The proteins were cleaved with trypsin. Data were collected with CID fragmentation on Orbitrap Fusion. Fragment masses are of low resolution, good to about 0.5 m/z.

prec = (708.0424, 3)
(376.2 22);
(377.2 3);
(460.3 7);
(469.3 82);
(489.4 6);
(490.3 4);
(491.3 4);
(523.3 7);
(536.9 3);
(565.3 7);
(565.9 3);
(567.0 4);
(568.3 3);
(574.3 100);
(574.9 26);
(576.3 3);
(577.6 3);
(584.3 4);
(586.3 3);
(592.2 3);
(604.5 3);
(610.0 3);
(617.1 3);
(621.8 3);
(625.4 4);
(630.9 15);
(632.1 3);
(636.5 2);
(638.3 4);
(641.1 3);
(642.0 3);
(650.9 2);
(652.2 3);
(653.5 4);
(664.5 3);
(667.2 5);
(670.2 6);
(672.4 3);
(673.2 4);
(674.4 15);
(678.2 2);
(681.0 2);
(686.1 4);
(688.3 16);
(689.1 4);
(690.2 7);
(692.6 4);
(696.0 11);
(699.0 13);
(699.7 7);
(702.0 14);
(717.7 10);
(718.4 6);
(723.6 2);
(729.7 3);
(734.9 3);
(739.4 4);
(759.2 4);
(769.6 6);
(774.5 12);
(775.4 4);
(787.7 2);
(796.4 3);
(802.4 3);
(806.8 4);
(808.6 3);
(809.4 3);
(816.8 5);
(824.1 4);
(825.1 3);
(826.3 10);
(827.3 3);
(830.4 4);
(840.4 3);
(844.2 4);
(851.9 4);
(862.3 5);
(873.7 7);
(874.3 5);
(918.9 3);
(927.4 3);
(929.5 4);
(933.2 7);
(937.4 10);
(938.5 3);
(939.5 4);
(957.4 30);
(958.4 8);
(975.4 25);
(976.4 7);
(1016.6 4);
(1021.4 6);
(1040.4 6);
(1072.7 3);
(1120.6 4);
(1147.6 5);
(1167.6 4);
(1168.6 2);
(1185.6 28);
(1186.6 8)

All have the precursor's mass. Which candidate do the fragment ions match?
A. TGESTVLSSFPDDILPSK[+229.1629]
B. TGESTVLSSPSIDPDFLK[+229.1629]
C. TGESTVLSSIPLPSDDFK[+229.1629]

Selected: C, TGESTVLSSIPLPSDDFK[+229.1629]. Ion types: b and y; matched: 13 for A, 13 for B and 21 for C.

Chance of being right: 0.99
Annotated peaks:
376.2: y1
523.3: y2
638.3: y3
840.4: y5
937.4: y6
469.3: y6++
1147.6: y8
574.3: y8++
630.9: y9++
674.4: y10++
717.7: y11++
774.5: y12++
688.3: b7
862.3: b9
975.4: b10
1185.6: b12
670.2: b7-H2O
957.4: b10-H2O
702.0: parent-H2O+++
938.5: y6 iso1
958.4: b10-H2O iso1
976.4: b10 iso1
1186.6: b12 iso1